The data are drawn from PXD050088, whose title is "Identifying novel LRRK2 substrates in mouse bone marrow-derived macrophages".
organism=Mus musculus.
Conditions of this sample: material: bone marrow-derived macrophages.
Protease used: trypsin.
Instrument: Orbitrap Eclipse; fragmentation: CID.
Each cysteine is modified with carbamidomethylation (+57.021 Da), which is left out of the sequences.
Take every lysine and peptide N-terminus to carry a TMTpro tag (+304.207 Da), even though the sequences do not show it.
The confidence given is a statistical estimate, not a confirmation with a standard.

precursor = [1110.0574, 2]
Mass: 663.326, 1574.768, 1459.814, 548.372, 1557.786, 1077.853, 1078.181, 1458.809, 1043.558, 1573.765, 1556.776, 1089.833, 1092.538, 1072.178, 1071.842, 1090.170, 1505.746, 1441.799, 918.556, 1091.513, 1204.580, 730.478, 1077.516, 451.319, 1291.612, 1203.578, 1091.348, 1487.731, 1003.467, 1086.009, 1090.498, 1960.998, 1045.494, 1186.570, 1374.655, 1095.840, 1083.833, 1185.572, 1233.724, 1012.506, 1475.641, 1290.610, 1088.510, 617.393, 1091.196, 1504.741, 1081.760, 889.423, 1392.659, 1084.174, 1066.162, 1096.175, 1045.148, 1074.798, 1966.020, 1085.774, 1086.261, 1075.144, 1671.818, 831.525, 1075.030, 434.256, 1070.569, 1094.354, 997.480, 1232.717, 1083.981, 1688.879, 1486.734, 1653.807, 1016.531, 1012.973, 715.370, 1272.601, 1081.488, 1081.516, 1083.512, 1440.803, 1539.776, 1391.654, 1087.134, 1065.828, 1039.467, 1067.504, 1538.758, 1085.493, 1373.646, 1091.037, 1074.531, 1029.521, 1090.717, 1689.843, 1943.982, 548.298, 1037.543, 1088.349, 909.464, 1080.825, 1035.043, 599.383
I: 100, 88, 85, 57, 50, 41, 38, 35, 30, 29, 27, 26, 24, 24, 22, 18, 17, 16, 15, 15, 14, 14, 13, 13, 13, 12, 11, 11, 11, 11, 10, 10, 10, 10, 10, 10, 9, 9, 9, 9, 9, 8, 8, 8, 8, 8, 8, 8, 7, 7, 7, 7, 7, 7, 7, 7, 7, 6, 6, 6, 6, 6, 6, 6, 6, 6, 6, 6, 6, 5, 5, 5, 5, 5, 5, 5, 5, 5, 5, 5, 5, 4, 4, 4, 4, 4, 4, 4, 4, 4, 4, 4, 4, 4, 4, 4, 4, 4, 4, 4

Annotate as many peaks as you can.
434.26 → b(1)
451.32 → y(1)
548.30 → b(2)
548.37 → y(2)
617.39 → y(3)-H3PO4
663.33 → b(3)
715.37 → y(3)
730.48 → y(4)-H3PO4
831.53 → y(5)-H3PO4
889.42 → b(5)
918.56 → y(6)-H3PO4
1003.47 → b(6)
1016.53 → y(6)
1090.50 → b(7)
1185.57 → b(8)-H2O
1186.57 → b(8)-H2O iso1
1203.58 → b(8)
1204.58 → b(8) iso1
1232.72 → y(9)-H3PO4
1272.60 → b(9)-H2O
1290.61 → b(9)
1291.61 → b(9) iso1
1373.65 → b(10)-H2O
1391.65 → b(10)
1392.66 → b(10) iso1
1458.81 → y(11)-H3PO4
1486.73 → b(11)-H2O
1504.74 → b(11)
1556.78 → y(11)
1557.79 → y(11) iso1
1573.77 → b(12)-H3PO4
1653.81 → y(12)-H2O
1671.82 → y(12)

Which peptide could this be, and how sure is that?
ENDPENSLSTLS(ph)PK (near certain, 99%)

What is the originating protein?
Little elongation complex subunit 1 (Ice1, E9Q286), residues 665 to 678.

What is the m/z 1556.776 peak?
The annotation at m/z 1556.776 is y(11), which stands for the last 11 residues (PENSLSTLSPK), charge 1+.

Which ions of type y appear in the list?
y1, y2, y3, y6, y11 and y12.